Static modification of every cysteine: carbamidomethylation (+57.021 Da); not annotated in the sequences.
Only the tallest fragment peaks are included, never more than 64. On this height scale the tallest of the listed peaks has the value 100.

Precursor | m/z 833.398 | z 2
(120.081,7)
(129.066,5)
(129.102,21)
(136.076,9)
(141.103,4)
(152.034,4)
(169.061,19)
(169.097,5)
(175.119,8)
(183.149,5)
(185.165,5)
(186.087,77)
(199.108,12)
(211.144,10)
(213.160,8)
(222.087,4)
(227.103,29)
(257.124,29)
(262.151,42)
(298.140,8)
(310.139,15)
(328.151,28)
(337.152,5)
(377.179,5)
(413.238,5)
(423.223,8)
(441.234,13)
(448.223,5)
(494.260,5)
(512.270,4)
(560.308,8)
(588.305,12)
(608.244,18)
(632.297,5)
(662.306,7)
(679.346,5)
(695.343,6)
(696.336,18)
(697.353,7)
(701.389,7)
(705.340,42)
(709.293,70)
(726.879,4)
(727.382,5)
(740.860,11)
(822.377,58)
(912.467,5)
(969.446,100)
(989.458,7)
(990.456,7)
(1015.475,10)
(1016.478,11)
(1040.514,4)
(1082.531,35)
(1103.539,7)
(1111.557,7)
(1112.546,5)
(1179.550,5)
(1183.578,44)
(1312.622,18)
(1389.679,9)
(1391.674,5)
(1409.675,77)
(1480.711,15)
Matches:
  GQAPETLFITCADSR (99%)
Modifications: only the fixed ones
Molecular formula: C70H112N20O25S
Monoisotopic mass: 1664.7828 Da
Intensity explained: 80%
Bond coverage: 12 of 14
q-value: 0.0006
Peptide ends: one end was not made by the enzyme
Stretches of unproven order: G1-Q2, C11-A12
Marked peaks: 969.446 y8; 1409.675 y12; 186.087 b2; 709.293 y6; 822.377 y7; 1183.578 y10; 705.340 y12++; 262.151 y2; 1082.531 y9; 227.103 internal PE; 257.124 b3; 328.151 internal PET; 169.061 b2-NH3; 696.336 y12-H2O++; 1312.622 y11; 608.244 y5; 310.139 internal PET-H2O; 1480.711 y13; 441.234 internal PETL; 588.305 internal PETLF; 199.108 internal PE-CO; 740.860 y13++; 175.119 y1; 298.140 internal APE; 697.353 b7; 701.389 internal PETLFI; 120.081 Imm-F; 337.152 b4-NH3; 169.097 internal AP; 377.179 y3; 1391.674 y12-H2O; 679.346 b7-H2O; 141.103 internal AP-CO

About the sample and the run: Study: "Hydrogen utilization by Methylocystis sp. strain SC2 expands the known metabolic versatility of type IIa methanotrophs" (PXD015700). Source organism: Methylocystis hydrogenophila. Sample details: strain: SC2; material: cells. The digesting enzyme was trypsin. Data acquired on Q Exactive.